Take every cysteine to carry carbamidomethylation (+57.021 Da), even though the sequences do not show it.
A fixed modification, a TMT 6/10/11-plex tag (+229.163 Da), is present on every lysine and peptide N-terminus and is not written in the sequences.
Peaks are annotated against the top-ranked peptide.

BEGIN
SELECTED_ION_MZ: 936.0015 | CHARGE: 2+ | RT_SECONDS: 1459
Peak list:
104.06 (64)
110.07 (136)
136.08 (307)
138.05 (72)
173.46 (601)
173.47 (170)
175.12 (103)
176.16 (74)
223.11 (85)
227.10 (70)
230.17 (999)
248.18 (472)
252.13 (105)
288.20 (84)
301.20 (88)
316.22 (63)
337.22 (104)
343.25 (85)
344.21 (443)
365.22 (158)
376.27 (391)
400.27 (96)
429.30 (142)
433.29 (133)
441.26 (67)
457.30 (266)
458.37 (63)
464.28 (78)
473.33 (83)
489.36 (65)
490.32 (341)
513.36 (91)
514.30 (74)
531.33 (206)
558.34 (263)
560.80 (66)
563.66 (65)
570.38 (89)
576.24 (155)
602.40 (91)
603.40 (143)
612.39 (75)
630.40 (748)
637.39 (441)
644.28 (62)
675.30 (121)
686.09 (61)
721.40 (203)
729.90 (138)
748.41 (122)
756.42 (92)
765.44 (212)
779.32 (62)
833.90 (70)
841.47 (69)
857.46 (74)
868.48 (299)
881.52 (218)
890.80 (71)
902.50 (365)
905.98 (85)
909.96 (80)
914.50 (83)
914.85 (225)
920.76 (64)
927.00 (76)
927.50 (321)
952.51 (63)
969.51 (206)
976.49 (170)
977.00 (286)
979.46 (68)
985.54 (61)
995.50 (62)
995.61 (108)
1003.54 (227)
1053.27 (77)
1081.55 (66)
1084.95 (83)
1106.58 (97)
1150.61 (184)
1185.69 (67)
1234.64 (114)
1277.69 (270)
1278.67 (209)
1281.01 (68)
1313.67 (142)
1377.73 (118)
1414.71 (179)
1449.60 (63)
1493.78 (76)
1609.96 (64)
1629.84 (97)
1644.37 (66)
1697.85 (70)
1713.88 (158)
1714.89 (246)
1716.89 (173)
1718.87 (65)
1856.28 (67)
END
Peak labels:
- y1 +K, 376.27
- y2 +G, 433.29
- y3 +G, 490.32
- y4 +F, 637.39
- y5 +Q, 765.44
- y6 +H, 902.50
- y7 +T, 1003.54
- y8 +F, 1150.61
- y9 +Y, 1313.67
- y10 +T, 1414.71
- b1 +N, 344.21
- b2 +I, 457.30
- b3 +T, 558.34
- b4 +Y, 721.40
- b5 +F, 868.48
- b6 +T, 969.51
- b7 +H, 1106.58
- b8 +Q, 1234.64
- y5-NH3, 748.41
- y7-H2O, 985.54
- b6-NH3, 952.51
- a1, 316.22
- a2, 429.30
- prec-H2O^2, 927.00
- prec-NH3^2, 927.50
- imm H, 110.07
- imm Y, 136.08
- cleaved tag, 230.17
Ranking:
- NITYFTHQFGGK, probability 90%
PTMs: only the fixed ones | Theoretical neutral mass: 1870.0143 Da | Backbone bonds with an ion: 11 of 11 | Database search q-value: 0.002 | Source protein: Acetolactate synthase small subunit-like protein (CTHT_0008710, G0S046) | Protein's organism: Chaetomium thermophilum | Neutral mass: 1869.988 Da

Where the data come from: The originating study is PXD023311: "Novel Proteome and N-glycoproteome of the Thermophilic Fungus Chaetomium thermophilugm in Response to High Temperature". Species sampled: Thermochaetoides thermophila. Conditions of this sample: strain: CGMCC 3.17990; material: mycelium; medium: CCM medium; time: 3 days growth; temperature: 30, 50 and 55 °C mixed in one TMT set; fraction: 12. The peptides result from digestion with trypsin. Instrument used: Q Exactive Plus. Fragmentation used: HCD.